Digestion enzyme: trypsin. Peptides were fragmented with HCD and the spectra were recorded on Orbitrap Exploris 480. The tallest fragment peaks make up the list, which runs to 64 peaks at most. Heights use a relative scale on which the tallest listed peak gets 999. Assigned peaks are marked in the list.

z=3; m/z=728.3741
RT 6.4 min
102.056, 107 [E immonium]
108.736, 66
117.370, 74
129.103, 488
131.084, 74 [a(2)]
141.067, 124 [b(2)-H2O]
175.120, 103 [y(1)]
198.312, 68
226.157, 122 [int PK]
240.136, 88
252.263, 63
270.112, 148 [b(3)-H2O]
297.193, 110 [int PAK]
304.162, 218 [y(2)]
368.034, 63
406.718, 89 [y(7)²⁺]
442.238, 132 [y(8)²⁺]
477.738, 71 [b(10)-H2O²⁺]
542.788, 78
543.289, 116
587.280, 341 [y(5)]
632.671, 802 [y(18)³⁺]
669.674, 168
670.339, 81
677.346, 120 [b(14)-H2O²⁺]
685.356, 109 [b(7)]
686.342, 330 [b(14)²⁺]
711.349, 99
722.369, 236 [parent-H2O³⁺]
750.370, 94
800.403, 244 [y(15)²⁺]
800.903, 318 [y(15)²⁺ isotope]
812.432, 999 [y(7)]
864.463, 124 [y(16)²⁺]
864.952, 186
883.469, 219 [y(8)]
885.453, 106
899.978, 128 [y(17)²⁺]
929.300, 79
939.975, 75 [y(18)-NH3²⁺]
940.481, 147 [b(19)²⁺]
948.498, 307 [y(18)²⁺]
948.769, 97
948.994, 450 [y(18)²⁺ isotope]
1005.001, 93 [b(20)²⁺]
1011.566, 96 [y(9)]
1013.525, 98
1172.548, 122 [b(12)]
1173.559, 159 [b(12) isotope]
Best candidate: GTEPAKTDATAEKAPKPGEER
How sure: 0.99
Calculated mass: 2182.0866 Da
Mass error: +6.4 ppm
Bond coverage: 11 of 20
Protein: Chemotaxis protein MotB (C3Y92_13475, A0A4P6HS56)
Precursor neutral mass: 2182.100 Da
Order not fixed by the main ion series: G1-E3, D8-E12, P15-K16, P17-E19